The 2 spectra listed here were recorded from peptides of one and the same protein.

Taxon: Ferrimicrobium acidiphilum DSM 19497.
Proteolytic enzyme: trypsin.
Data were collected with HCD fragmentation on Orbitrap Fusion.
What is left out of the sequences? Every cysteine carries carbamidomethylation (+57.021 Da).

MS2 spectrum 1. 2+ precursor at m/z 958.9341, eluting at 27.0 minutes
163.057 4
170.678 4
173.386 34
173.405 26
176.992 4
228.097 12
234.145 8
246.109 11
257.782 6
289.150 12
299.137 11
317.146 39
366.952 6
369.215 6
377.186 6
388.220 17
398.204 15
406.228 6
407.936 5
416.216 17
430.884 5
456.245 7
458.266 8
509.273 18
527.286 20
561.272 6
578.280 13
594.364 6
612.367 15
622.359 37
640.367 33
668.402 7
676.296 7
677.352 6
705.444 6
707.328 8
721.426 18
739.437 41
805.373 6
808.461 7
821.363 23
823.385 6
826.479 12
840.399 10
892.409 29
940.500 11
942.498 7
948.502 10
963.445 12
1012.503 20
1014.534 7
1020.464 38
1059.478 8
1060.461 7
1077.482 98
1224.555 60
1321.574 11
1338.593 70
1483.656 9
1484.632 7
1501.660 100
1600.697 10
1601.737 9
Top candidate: STGAVYNFGGAANEGDTASK, probability 0.99
What each peak is: 234.145 y2, 406.228 y4, 578.280 y6, 707.328 y7, 821.363 y8, 892.409 y9, 963.445 y10, 1020.464 y11, 1077.482 y12, 1224.555 y13, 1338.593 y14, 1501.660 y15, 246.109 b3, 317.146 b4, 416.216 b5, 840.399 b8, 388.220 y4-H2O, 1059.478 y12-H2O, 1060.461 y12-NH3, 1483.656 y15-H2O, 1484.632 y15-NH3, 228.097 b3-H2O, 299.137 b4-H2O, 398.204 b5-H2O, 561.272 b6-H2O, 676.296 b7-NH3, 1321.574 b14-H2O, 289.150 a4, 377.186 int(VYN)

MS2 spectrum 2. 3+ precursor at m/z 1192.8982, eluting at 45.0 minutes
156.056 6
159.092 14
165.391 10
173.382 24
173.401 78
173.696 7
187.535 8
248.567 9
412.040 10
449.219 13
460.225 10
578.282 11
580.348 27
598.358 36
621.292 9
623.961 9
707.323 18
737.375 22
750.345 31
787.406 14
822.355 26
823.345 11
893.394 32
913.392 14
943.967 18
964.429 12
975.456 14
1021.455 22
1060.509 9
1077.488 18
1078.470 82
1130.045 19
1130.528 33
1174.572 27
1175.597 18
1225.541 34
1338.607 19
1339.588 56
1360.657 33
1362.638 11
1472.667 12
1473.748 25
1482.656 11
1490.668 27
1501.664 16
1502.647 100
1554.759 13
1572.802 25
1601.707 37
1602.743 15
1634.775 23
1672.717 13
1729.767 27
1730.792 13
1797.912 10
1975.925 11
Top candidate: IVGGVATPSGN[Deamidated]GYWLVSSTGAVYNFGGAAN[Deamidated]EGDTASK, probability 0.90
What each peak is: 578.282 y6, 707.323 y7, 822.355 y8, 893.394 y9, 964.429 y10, 1021.455 y11, 1078.470 y12, 1225.541 y13, 1339.588 y14, 1502.647 y15, 1601.707 y16, 1729.767 y18, 598.358 b7, 1174.572 b13, 1360.657 b14, 1473.748 b15, 1572.802 b16, 580.348 b7-H2O, 159.092 immonium W

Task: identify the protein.
SCP domain-containing protein (FEAC_26540, A0A0D8FR53).

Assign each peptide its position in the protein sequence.
IVGGVATPSGNGYWLVSSTGAVYNFGGAANEGDTASK (259-295), STGAVYNFGGAANEGDTASK (276-295).

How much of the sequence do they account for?
Coverage: 37 of 618 residues, 6%.